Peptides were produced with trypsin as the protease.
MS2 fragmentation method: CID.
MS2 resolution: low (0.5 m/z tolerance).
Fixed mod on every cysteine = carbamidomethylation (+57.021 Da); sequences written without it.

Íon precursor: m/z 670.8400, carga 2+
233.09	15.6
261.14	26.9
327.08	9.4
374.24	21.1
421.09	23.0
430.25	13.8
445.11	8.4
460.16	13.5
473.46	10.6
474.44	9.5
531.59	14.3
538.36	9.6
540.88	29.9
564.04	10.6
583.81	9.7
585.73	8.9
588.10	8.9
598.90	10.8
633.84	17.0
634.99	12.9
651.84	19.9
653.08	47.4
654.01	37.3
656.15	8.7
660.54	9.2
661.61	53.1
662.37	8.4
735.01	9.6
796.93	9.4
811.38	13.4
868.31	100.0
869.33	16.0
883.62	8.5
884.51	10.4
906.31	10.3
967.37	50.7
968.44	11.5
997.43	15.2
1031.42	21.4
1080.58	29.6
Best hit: LFLVGDEQEYK
Reliability: 99%
Modifications: none | Calculated mass: 1339.6660 Da | Share of listed intensity explained: 52% | Backbone bonds with an ion: 5 of 10 | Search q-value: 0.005 | Observed mass: 1339.665 Da | Residues whose order the peaks leave open: L1-F2, D6-E9, Y10-K11
Ions assigned: y7 868.31 | parent-18^2 661.61 | y8 967.37 | y9^2 540.88 | y9 1080.58 | b2 261.14 | b9 1031.42 | b3 374.24 | y7 iso1 869.33 | a2 233.09 | y6 811.38 | y8 iso1 968.44 | b8-18 884.51